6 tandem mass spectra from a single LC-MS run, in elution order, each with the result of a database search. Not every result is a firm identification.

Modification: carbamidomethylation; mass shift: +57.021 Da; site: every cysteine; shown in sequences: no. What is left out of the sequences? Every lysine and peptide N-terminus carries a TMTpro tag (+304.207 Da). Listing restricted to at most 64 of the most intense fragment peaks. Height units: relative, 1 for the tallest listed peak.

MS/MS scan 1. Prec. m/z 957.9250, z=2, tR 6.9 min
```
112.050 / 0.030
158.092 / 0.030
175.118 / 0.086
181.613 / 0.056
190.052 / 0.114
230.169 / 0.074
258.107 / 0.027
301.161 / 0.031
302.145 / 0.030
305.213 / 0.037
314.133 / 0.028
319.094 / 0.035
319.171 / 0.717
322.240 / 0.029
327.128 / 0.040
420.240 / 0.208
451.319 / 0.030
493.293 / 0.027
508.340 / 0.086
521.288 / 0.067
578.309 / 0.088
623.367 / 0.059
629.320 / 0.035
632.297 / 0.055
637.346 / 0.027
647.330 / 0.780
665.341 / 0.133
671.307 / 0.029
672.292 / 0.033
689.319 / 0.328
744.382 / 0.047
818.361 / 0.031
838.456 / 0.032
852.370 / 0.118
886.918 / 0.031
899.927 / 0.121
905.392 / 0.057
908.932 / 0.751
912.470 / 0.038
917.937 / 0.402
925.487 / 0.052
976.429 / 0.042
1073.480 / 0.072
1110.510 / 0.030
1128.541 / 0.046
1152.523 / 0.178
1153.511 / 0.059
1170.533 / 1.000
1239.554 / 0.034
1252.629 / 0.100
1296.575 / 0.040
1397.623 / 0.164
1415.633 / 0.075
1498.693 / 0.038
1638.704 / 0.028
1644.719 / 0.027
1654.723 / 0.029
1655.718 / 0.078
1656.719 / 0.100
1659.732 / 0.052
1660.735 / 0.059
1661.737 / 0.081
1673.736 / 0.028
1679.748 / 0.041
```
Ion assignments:
m/z 158.09: y1-NH3
m/z 175.12: y1
m/z 301.16: y3-H2O
m/z 302.15: y3-NH3
m/z 305.21: whole tag
m/z 314.13: PTD internal
m/z 319.17: y3
m/z 420.24: b1
m/z 493.29: a2
m/z 521.29: b2
m/z 578.31: b3
m/z 632.30: y6
m/z 647.33: b4-H3PO4
m/z 671.31: y7-H2O
m/z 672.29: y7-NH3
m/z 689.32: y7
m/z 744.38: b5-H3PO4
m/z 818.36: y8
m/z 905.39: y9
m/z 908.93: precursor-H3PO4++
m/z 912.47: b7-H3PO4
m/z 976.43: y10
m/z 1073.48: y11
m/z 1128.54: b9-H3PO4
m/z 1152.52: y12-H2O
m/z 1153.51: y12-NH3
m/z 1170.53: y12
m/z 1239.55: y13-H3PO4
m/z 1296.58: y14-H3PO4
m/z 1397.62: y15-H3PO4
m/z 1498.69: b13-H3PO4
Interpretation: DTGS[Phospho]PPASEGPTDGSR [99%]

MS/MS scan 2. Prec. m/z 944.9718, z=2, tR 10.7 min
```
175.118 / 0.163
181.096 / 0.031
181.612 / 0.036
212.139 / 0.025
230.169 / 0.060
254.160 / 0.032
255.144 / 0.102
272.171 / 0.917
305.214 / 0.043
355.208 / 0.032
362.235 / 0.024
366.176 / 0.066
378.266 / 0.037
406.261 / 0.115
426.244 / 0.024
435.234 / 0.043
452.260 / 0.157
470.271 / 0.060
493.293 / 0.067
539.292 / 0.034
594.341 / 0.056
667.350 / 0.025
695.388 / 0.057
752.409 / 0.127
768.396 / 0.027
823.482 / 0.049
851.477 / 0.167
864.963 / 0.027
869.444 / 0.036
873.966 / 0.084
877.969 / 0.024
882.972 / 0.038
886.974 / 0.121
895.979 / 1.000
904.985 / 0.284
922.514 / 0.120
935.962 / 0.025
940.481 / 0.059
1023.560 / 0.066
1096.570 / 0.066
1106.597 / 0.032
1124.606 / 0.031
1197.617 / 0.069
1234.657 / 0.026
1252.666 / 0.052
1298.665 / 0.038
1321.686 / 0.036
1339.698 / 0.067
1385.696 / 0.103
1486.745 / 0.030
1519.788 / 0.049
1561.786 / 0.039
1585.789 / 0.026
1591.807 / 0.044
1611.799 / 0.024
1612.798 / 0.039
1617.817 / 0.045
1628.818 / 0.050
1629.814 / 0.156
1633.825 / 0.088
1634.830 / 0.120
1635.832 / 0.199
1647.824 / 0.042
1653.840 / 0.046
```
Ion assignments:
m/z 175.12: y1
m/z 254.16: y2-H2O
m/z 255.14: y2-NH3
m/z 272.17: y2
m/z 305.21: whole tag
m/z 355.21: y3-H3PO4
m/z 378.27: a1
m/z 406.26: b1
m/z 452.26: y4-H3PO4
m/z 493.29: b2
m/z 539.29: y5-H3PO4
m/z 594.34: b3
m/z 667.35: y6-H3PO4
m/z 695.39: b4
m/z 752.41: b5
m/z 768.40: y7-H3PO4
m/z 823.48: a6
m/z 851.48: b6
m/z 869.44: y8-H3PO4
m/z 895.98: precursor-H3PO4++
m/z 922.51: b7
m/z 935.96: precursor-H2O++
m/z 940.48: y9-H3PO4
m/z 1023.56: b8
m/z 1096.57: y11-H3PO4
m/z 1106.60: b9-H2O
m/z 1124.61: b9
m/z 1197.62: y12-H3PO4
m/z 1234.66: b10-H2O
m/z 1252.67: b10
m/z 1298.67: y13-H3PO4
m/z 1321.69: b11-H2O
m/z 1339.70: b11
m/z 1385.70: y14-H3PO4
m/z 1519.79: b13-H3PO4
Interpretation: TSTTGVATTQSPT[Phospho]PR [95%]

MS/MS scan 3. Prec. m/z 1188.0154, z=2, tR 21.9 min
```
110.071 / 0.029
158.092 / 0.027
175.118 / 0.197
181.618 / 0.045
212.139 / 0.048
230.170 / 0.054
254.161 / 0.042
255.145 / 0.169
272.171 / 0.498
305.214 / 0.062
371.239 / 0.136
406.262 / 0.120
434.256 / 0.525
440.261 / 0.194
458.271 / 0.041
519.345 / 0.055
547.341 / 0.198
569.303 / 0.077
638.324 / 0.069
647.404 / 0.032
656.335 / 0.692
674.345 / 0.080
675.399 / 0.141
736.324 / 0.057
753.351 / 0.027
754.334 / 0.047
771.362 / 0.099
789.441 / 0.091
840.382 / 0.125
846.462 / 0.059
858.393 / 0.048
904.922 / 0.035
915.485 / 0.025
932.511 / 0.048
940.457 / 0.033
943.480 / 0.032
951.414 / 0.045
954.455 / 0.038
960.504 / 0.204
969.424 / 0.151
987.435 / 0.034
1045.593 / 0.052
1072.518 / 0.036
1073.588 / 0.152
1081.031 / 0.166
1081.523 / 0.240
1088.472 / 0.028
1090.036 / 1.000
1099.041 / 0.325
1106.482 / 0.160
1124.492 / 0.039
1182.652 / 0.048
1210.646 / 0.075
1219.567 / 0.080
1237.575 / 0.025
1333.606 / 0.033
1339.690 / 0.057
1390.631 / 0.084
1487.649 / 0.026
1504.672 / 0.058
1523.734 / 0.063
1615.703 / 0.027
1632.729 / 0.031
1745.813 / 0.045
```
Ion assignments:
m/z 110.07: immonium H
m/z 158.09: y1-NH3
m/z 175.12: y1
m/z 254.16: y2-H2O
m/z 255.15: y2-NH3
m/z 272.17: y2
m/z 305.21: whole tag
m/z 371.24: y3
m/z 406.26: a1
m/z 434.26: b1
m/z 440.26: y4-H3PO4
m/z 519.35: a2
m/z 547.34: b2
m/z 569.30: y5-H3PO4
m/z 647.40: a3
m/z 656.34: y6-H3PO4
m/z 675.40: b3
m/z 771.36: y7-H3PO4
m/z 789.44: b4
m/z 846.46: b5
m/z 932.51: a6
m/z 943.48: b6-NH3
m/z 960.50: b6
m/z 1045.59: a7
m/z 1073.59: b7
m/z 1182.65: a8
m/z 1210.65: b8
m/z 1339.69: b9
m/z 1523.73: b11-H3PO4
Interpretation: EIQNGNLHES[Phospho]DSES[Phospho]VPR [55%]; or EIQNGNLHES[Phospho]DS[Phospho]ESVPR [45%]

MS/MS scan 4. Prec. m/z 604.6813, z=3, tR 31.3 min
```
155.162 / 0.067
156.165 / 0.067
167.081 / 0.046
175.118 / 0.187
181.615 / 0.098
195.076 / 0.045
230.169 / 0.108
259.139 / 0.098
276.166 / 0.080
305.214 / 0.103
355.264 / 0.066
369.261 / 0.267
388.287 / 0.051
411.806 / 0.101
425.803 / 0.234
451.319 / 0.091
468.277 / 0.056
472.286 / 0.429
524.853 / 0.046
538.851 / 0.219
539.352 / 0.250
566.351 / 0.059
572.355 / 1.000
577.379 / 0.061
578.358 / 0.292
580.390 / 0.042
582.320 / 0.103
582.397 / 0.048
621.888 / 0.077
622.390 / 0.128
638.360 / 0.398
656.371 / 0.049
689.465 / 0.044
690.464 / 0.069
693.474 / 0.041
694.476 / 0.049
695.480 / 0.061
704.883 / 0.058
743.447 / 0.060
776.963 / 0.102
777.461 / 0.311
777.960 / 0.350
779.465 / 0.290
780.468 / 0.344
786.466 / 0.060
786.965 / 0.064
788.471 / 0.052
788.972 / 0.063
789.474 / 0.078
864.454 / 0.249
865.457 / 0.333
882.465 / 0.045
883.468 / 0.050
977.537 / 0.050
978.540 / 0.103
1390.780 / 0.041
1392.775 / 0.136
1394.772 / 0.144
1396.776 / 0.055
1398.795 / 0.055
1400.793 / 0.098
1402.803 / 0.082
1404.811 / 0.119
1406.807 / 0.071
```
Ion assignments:
m/z 175.12: y1
m/z 259.14: y2-NH3
m/z 276.17: y2
m/z 305.21: whole tag
m/z 369.26: b1++
m/z 425.80: b2++
m/z 472.29: y4
m/z 538.85: b4++
m/z 539.35: b4++ isotope
m/z 621.89: b6-H3PO4++
m/z 638.36: y6-H3PO4
m/z 864.45: y8-H3PO4
m/z 977.54: y9-H3PO4
Interpretation: KIPEPS[Phospho]PVTR [99%]

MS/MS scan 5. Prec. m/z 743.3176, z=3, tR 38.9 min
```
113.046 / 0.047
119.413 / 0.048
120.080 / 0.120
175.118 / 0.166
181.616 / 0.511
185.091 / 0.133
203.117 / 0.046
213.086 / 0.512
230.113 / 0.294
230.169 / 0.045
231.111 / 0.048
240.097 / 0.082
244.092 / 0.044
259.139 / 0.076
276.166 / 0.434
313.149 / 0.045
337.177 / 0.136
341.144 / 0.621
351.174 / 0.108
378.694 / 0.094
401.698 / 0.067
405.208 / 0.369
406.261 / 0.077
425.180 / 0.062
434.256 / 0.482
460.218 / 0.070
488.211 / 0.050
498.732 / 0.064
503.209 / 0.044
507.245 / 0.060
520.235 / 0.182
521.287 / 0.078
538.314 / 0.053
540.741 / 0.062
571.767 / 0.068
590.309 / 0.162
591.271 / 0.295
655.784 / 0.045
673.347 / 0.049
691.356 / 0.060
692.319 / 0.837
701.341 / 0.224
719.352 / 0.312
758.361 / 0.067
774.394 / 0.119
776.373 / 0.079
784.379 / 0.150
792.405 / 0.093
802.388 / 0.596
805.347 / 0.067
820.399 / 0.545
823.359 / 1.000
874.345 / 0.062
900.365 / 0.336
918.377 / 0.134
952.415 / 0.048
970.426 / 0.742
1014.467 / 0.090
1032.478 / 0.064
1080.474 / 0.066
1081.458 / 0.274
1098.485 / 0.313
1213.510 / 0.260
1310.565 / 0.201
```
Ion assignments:
m/z 120.08: immonium F
m/z 175.12: y1
m/z 185.09: PD-CO internal
m/z 213.09: PD internal
m/z 244.09: DQ internal
m/z 259.14: y2-NH3
m/z 276.17: y2
m/z 341.14: PDQ internal
m/z 405.21: y3
m/z 406.26: a1
m/z 434.26: b1
m/z 488.21: PDQF internal
m/z 503.21: y4-NH3
m/z 520.24: y4
m/z 521.29: b2
m/z 540.74: y9-H2O++
m/z 590.31: b3-H3PO4
m/z 591.27: y5
m/z 655.78: y11++
m/z 692.32: y6
m/z 719.35: b4-H3PO4
m/z 805.35: y7-H2O
m/z 820.40: b5-H3PO4
m/z 823.36: y7
m/z 900.37: b5-H2O
m/z 918.38: b5
m/z 952.42: y8-H2O
m/z 970.43: y8
m/z 1032.48: b7-H3PO4
m/z 1080.47: y9-H2O
m/z 1081.46: y9-NH3
m/z 1098.49: y9
m/z 1213.51: y10
m/z 1310.57: y11
Interpretation: ESS[Phospho]ETPDQFMTADETR [85%]; or ES[Phospho]SETPDQFMTADETR [10%]

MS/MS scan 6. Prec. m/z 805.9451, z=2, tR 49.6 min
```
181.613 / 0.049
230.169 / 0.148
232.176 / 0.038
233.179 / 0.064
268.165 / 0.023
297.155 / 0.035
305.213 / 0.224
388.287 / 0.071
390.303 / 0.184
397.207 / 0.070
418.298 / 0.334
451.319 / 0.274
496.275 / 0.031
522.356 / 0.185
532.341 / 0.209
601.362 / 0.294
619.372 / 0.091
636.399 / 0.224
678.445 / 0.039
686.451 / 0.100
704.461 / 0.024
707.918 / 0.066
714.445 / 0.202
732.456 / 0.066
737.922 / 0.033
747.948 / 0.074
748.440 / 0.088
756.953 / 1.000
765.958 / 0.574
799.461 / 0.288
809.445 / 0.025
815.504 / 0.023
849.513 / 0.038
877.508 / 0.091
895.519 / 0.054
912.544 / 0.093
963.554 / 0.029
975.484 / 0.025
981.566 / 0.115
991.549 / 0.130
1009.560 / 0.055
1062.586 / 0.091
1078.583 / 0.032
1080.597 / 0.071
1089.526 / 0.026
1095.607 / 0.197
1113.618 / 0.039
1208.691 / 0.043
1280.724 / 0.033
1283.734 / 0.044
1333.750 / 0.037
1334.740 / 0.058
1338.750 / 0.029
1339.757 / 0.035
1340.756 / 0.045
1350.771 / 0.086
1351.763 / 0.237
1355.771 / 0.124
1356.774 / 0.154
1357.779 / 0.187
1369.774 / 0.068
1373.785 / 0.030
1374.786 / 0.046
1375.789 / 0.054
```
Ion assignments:
m/z 305.21: whole tag
m/z 390.30: a1
m/z 418.30: b1
m/z 451.32: y1
m/z 522.36: y2
m/z 532.34: b2
m/z 601.36: b3-H3PO4
m/z 619.37: y3-NH3
m/z 636.40: y3
m/z 714.45: b4-H3PO4
m/z 756.95: precursor-H3PO4++
m/z 799.46: y4
m/z 877.51: b5-H3PO4
m/z 895.52: y5-NH3
m/z 912.54: y5
m/z 975.48: b5
m/z 981.57: y6-H3PO4
m/z 991.55: b6-H3PO4
m/z 1062.59: b7-H3PO4
m/z 1089.53: b6
m/z 1095.61: y7-H3PO4
Interpretation: INS[Phospho]IYNAK [99%]

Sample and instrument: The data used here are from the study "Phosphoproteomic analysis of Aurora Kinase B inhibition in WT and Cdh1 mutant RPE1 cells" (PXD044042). The sample material stems from Homo sapiens. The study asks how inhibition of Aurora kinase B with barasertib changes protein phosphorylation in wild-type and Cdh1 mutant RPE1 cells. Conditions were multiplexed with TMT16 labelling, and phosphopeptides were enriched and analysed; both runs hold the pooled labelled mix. Recorded for this sample: strain: RPE1; material: cells; tmt mix: wild type and Cdh1 mutant, barasertib and untreated. Digestion enzyme: trypsin. Mass spectrometer Orbitrap Eclipse, fragmentation HCD.